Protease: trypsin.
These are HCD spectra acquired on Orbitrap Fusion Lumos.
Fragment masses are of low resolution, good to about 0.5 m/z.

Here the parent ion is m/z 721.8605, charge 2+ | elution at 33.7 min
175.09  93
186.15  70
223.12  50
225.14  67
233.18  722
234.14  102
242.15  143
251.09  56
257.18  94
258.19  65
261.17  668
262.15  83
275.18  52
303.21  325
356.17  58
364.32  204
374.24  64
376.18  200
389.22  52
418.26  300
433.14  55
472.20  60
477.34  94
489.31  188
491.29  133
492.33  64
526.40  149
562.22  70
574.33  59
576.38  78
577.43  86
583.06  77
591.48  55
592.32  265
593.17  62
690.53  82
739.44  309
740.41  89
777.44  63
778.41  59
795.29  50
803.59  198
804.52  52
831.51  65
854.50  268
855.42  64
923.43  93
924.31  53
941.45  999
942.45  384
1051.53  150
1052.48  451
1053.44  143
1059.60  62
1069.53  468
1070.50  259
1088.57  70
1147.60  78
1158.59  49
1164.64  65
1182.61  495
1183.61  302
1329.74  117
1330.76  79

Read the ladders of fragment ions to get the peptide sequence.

The neutral mass calculated from the precursor m/z 721.8605 and charge 2+ is 1441.706 Da.

From the C-terminus, the y series, with water plus one proton (19.018) as its origin:
y2 275.18: +256.16 = maybe K/Q + K/Q
y3 376.18: +101.00 = T
y4 491.29: +115.11 = D
y5 592.32: +101.03 = T
y6 739.44: +147.12 = F
y7 854.50: +115.06 = D
y8 941.45: +86.95 = S
y9 1069.53: +128.08 = K/Q
y10 1182.61: +113.08 = L/I
y11 1329.74: +147.13 = F
The gap from the last y ion to the whole peptide (MH+) is 112.97, which corresponds to L/I

b series, read from the N-terminus, starting from a proton (1.007):
b2 261.17: +260.16 = a gap that may be E + M, or F + L/I, or L/I + M(+15.99), or P + Y (this step gives no order)
b3 374.24: +113.07 = L/I

From these steps alone: LFL(K/Q)SDFTDT<gap 256.16>. L = Leu or Ile.

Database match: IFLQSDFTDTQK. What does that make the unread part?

256.16 Da is QK, whose residues add up to 256.154.
Total: 1441.709 Da calculated, 1441.706 Da from the precursor.

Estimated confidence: very high
Ions assigned:
ion	m/z
a2	233.18
y2-18	257.18
b2	261.17
y2	275.18
b3-18	356.17
b3	374.24
y3	376.18
y4	491.29
y9-18^2	526.40
y5-18	574.33
y5	592.32
y5 isotope	593.17
y6	739.44
y6 isotope	740.41
y7	854.50
y7 isotope	855.42
y8-18	923.43
y8-18 isotope	924.31
y8	941.45
y8 isotope	942.45
y9-18	1051.53
y9-17	1052.48
y9-17 isotope	1053.44
y9	1069.53
y9 isotope	1070.50
y10-18	1164.64
y10	1182.61
y10 isotope	1183.61
y11	1329.74
y11 isotope	1330.76